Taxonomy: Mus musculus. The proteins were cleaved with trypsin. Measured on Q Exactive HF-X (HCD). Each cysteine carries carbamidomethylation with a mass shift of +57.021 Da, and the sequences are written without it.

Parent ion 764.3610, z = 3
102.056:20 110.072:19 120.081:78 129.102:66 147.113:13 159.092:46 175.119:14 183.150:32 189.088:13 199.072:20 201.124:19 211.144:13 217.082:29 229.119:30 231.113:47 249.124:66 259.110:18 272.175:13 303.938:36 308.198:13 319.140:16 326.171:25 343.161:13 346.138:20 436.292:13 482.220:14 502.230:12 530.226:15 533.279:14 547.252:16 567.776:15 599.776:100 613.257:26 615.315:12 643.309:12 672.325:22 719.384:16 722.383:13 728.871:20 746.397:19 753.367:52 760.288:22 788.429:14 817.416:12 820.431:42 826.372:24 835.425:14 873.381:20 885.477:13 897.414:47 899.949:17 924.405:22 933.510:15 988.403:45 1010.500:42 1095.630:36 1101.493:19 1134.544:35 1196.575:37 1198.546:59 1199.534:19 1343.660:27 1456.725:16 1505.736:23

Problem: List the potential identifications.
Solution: EFSEENVLFWLACEDFKK
Est. probability: 99%

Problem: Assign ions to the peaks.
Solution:
immonium F: 120.081
y1-H2O+: 129.102
a2+: 249.124
y7+: 897.414
immonium W: 159.092
y8+: 1010.500
y9+: 1196.575
y10+: 1343.660
y6+: 826.372
y10++: 672.325
y11++: 728.871
a1+: 102.056
b3-H2O+: 346.138
b2-H2O+: 259.110
y14++: 899.949
y11+: 1456.725
y13++: 835.425
y1+: 147.113
internal-ENV: 343.161
Probable co-eluting peptide: LDGNFLKPPIPLDLM[+15.9949]MCFR, charge 3, m/z 765.06; its peaks: y1+ 175.119, b2+ 229.119, y3+ 482.220, b5+ 547.252, y4+ 613.257, b7+ 788.429, y6+ 873.381, y7+ 988.403, y8+ 1101.493, y9+ 1198.546, y12+ 1505.736